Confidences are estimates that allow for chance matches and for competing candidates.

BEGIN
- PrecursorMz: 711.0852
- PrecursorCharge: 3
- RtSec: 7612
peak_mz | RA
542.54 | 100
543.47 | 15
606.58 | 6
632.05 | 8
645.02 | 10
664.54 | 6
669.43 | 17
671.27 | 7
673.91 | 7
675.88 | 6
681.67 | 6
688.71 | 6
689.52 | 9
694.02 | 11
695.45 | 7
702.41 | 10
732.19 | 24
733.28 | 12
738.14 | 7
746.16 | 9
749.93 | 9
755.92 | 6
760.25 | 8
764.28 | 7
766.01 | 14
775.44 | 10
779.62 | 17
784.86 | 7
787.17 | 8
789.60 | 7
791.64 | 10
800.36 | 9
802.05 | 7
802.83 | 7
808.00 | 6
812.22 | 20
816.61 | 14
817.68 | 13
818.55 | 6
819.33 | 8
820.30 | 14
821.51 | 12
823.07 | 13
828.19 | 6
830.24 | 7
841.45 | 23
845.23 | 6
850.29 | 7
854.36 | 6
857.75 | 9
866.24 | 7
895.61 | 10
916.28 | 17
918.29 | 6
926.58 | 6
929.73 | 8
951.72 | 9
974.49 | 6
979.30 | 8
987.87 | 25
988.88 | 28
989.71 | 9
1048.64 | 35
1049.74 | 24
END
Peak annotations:
y6	669.43
y8^2 +GK(tmt)	542.54
y13^2	823.07
y14^2 +W	916.28
b5	820.30
b7 +LD	1048.64
b9^2 +GK(tmt)	732.19
b13^2	929.73
b7 13C	1049.74
Sequences that fit: {"(tmt)-AWFVSLDGK(tmt)PVAQVR": "firm"}
Modified residues: a TMT 6/10/11-plex tag on the N-terminus and a TMT 6/10/11-plex tag on K9
Calculated monoisotopic mass: 2130.2355 Da
Error: -0.8 ppm
Intensity explained: 32%
Backbone bonds with an ion: 6 of 14
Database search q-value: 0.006
Protein match: Protein FAM171B (FAM171B, Q6P995)
Residues: 672-686
Species: Homo sapiens
Measured neutral mass: 2130.234 Da
Residues the ladder does not order: F3-S5, L6-D7, G8-K9, P10-Q13, V14-R15

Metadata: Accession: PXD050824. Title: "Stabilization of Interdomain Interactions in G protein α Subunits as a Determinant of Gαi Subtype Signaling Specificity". Species: Homo sapiens. Proximity-labeling proteomics compared the interaction partners of the closely related G protein subunits Gαi1 and Gαi2 to explain why Gαi1 engages targets such as PDZ-RhoGEF more strongly. Labeled proteins were digested on bead, multiplexed with TMT 11-plex and fractionated, so each run mixes all conditions. Digestion protease: trypsin. Measured on Orbitrap Fusion (CID). Fragment tolerance: 0.5 m/z.